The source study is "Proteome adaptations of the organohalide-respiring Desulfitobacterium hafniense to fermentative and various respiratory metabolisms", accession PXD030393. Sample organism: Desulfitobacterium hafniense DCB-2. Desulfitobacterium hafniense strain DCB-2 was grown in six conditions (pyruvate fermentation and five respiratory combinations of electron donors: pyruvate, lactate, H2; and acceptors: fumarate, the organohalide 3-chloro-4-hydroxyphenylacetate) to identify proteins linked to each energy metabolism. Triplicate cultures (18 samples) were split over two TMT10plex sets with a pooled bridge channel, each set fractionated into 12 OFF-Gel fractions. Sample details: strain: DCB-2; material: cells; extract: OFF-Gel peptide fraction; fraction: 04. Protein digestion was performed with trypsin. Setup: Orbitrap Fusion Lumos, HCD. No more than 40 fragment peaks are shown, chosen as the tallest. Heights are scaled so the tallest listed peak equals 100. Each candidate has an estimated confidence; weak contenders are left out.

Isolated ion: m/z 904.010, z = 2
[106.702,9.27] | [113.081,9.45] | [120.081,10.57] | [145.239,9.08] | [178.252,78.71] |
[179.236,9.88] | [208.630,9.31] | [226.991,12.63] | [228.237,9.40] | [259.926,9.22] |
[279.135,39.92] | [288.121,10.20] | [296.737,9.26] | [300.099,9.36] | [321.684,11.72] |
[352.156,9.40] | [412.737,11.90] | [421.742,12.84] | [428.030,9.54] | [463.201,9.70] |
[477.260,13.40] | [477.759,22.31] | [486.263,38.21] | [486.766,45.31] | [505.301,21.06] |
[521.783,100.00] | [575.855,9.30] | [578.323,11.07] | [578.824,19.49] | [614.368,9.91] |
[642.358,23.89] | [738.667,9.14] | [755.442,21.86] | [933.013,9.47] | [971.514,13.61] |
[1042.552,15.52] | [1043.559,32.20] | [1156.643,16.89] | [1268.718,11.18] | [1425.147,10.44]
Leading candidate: [TMT6plex]-FQHLSEALLFIPY
Est. probability: 99%
Modified residues: a TMT 6/10/11-plex tag on the N-terminus | Formula: C86[13C]4H132N17[15N]O21 | Bonds covered: 8 of 12 | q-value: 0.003 | Organism: Desulfitobacterium hafniense | Neutral mass: 1806.005 Da | Termini: one end was not made by the enzyme | Order not shown by the fragments: F1-Q2, S5-E6, F10-I11, P12-Y13
Assignments:
521.783: b7 2+
486.766: b6 2+ M+1
279.135: y2
486.263: b6 2+
642.358: b3
755.442: b4
505.301: b2
1042.552: b7
971.514: b6
477.260: b6-H2O 2+
1268.718: b9
578.323: b8 2+
120.081: Imm-F
288.121: internal SEA
614.368: a3